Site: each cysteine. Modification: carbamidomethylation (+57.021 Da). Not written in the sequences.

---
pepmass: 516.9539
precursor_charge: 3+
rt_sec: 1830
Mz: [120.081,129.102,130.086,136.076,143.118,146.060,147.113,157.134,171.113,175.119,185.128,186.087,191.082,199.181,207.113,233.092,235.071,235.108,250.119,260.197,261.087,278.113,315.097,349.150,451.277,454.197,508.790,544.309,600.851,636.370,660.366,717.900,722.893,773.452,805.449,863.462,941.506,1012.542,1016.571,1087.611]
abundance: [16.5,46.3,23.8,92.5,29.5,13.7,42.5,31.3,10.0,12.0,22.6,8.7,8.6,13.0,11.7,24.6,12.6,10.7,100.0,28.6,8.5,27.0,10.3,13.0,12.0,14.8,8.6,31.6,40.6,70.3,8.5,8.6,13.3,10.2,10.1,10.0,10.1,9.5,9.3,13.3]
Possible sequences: unassigned
Observed mass: 1547.840 Da

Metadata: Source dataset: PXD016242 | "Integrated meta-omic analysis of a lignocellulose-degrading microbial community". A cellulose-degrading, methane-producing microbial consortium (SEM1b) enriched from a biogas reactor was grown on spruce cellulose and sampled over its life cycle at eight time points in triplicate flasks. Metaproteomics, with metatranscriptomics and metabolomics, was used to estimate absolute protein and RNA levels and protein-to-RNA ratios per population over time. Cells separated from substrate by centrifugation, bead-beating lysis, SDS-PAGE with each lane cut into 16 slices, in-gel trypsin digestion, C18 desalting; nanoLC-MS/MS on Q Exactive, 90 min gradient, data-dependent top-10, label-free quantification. Sample details: organism: SEM1b microbial consortium (Ruminiclostridium thermocellum, Coprothermobacter proteolyticus, Methanothermobacter thermautotrophicus and others); material: cells from culture; medium: spruce cellulose medium; time: 23 h. The sample was digested using trypsin. The instrument in this experiment was Q Exactive; ions were fragmented by HCD.